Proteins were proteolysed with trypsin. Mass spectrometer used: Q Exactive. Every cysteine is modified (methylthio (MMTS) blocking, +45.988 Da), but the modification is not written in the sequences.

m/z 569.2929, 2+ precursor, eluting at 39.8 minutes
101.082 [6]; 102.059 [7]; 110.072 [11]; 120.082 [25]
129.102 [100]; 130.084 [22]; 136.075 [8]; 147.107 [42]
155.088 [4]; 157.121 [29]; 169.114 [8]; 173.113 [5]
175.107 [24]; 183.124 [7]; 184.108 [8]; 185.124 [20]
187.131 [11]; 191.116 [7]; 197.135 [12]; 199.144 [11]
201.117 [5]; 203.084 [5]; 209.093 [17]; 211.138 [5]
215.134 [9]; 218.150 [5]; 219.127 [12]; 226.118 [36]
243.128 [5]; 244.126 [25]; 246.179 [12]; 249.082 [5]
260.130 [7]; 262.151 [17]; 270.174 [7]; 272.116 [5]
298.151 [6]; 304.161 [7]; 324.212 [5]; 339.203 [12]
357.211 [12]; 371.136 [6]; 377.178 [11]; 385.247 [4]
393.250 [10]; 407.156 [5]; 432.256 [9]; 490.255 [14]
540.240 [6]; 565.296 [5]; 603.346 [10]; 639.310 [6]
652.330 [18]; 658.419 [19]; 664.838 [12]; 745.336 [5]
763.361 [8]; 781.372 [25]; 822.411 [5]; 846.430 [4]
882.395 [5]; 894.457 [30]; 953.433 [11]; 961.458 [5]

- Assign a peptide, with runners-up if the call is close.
  1. DKLESGDFVK (prob. 99%)

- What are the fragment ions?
  120.082 [imm. F]; 129.102 [y1-H2O]; 226.118 [b2-H2O]; 244.126 [b2]; 246.179 [y2]; 339.203 [b3-H2O]; 357.211 [b3]; 393.250 [y3]; 407.156 [int SGDF]; 565.296 [y5]; 652.330 [y6]; 745.336 [b7]; 763.361 [y7-H2O]; 781.372 [y7]; 894.457 [y8]